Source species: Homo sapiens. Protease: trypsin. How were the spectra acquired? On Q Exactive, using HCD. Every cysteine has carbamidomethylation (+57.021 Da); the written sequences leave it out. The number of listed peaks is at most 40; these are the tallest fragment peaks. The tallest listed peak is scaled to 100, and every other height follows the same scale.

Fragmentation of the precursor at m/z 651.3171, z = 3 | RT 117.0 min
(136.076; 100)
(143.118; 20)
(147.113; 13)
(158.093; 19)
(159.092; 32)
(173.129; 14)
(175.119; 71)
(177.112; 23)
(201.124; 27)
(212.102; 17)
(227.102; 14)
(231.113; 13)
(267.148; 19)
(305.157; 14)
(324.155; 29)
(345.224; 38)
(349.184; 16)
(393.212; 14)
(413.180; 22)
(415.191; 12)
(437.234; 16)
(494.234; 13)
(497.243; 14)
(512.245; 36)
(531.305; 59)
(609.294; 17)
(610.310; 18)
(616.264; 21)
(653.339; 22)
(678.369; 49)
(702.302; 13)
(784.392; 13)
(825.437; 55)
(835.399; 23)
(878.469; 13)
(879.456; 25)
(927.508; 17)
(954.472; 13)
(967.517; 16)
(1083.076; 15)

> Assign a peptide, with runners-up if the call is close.
VPNSNPPEYEFFWGLR [99%]

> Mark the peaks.
mz,ion
175.119,y1
345.224,y3
531.305,y4
678.369,y5
825.437,y6
954.472,y7
512.245,b5
609.294,b6
835.399,b8
158.093,y1-NH3
494.234,b5-H2O
212.102,internal-PN
227.102,internal-PE
324.155,internal-PPE
616.264,internal-PPEYE
136.076,imm Y
159.092,imm W

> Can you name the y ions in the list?
y1, y3, y4, y5, y6 and y7.

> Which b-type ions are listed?
b5, b6 and b8.

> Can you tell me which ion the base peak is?
The ion at m/z 136.076 is imm Y, corresponding to the immonium ion of tyrosine.

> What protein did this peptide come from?
Melanoma-associated antigen D2 (MAGED2, Q9UNF1), residues 431 to 446.